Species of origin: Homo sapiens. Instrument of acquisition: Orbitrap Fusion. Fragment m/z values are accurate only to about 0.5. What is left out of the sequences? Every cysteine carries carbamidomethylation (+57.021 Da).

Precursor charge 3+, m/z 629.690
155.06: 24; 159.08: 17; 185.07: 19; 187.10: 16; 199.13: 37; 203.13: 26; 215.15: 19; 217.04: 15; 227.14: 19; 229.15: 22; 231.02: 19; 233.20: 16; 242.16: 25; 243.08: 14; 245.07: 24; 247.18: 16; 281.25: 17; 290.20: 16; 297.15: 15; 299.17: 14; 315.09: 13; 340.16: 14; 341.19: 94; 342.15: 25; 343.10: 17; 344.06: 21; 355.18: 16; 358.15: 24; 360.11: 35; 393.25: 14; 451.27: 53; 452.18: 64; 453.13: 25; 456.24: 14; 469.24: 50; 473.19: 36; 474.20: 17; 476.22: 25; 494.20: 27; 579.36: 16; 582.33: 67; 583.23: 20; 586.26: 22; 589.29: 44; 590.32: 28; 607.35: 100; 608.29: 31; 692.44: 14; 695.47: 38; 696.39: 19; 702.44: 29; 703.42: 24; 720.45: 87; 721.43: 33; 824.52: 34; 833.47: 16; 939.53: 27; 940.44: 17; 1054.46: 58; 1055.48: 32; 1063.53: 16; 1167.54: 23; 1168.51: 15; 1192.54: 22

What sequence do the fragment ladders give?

The precursor sits at m/z 629.690 with charge 3+, so the neutral mass is 1886.048 Da.

y ladder, read from the C-terminal end, beginning with water plus a proton (19.018):
y 155.06: +136.04 = an unread stretch
y 341.19: +186.13 = W
y 469.24: +128.05 = K/Q
y 582.33: +113.09 = L/I
y 695.47: +113.14 = L/I
y 824.52: +129.05 = E
y 939.53: +115.01 = D
y 1054.46: +114.93 = D
y 1167.54: +113.08 = L/I
Last y -> MH+ (whole peptide): 719.52 = an unread stretch

b series, N-terminal end first, starting from the mass of a proton (1.007):
b 393.25: +392.24 = an unread stretch
b 494.20: +100.95 = T
b 607.35: +113.15 = L/I
b 720.45: +113.10 = L/I
b 833.47: +113.02 = L/I
b 1063.53: +230.06 = a gap, perhaps D + D, or E + T, or M + V
b 1192.54: +129.01 = E

From these steps alone: [392.24]TLLLDDELL(K/Q)W[136.04]. Each L may be isoleucine.

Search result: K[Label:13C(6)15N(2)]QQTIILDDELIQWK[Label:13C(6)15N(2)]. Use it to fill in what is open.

392.24 Da is K[Label:13C(6)15N(2)]QQ, whose residues add up to 392.226.
136.04 Da is K[Label:13C(6)15N(2)], whose residues add up to 136.109.
Peptide mass: 1886.048 Da (calculated).

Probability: 99%
Interpreted peaks: y1+ 155.06 | y2+ 341.19 | y3+ 469.24 | y4+ 582.33 | y5+ 695.47 | y6+ 824.52 | y7+ 939.53 | y8+ 1054.46 | y9+ 1167.54 | b3+ 393.25 | b4+ 494.20 | b5+ 607.35 | b6+ 720.45 | b7+ 833.47 | b9+ 1063.53 | b10+ 1192.54 | y3-H2O+ 451.27 | b2-H2O+ 247.18 | b4-H2O+ 476.22 | b6-H2O+ 702.44 | a5+ 579.36 | a6+ 692.44 | imm. W 159.08 | y4+ M+1 583.23 | b5+ M+1 608.29 | y5+ M+1 696.39 | b6+ M+1 721.43 | y7+ M+1 940.44 | y8+ M+1 1055.48 | y9+ M+1 1168.51